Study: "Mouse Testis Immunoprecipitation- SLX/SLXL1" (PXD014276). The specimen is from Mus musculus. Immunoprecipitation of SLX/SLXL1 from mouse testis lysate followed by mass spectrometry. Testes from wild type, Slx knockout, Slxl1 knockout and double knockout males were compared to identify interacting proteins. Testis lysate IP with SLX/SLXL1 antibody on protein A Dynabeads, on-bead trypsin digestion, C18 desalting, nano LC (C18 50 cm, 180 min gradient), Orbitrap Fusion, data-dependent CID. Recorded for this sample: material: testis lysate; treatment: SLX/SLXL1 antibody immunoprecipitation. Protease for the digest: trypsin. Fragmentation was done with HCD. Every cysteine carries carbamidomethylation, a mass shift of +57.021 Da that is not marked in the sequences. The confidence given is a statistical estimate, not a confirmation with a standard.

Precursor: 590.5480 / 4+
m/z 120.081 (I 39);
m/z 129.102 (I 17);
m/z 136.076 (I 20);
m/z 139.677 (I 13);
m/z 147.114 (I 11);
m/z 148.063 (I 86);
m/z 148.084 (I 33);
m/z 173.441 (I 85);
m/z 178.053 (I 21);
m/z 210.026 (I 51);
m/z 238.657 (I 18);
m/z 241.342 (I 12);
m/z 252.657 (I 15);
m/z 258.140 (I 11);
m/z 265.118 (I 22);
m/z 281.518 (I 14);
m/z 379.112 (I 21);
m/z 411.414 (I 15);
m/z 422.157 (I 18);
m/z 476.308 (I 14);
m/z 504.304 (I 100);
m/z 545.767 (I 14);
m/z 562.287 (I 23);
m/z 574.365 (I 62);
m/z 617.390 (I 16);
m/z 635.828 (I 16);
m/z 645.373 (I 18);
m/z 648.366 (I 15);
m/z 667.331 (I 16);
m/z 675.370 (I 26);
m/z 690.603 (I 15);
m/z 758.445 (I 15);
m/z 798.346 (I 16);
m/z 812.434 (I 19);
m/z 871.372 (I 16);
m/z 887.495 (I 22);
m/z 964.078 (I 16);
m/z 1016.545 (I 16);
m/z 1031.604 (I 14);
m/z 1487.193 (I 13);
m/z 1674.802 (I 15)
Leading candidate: IRPHIFFDDQMFHIESAQK [90%]
Theoretical neutral mass: 2358.1579 Da
Precursor error: +2.1 ppm
Share of listed intensity explained: 32%
Bond coverage: 8 of 18
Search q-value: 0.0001
Order taken from the database: I1-H4, F7-Q10, M11-F12, E15-Q18
Fragment assignments: immonium F (120.08); y1-H2O (129.10); y1 (147.11); b4²⁺ (252.66); y2-NH3 (258.14); a4 (476.31); b4 (504.30); y9²⁺ (545.77); y5 (562.29); b5 (617.39); y6 (675.37); y13²⁺ (798.35); y7 (812.43)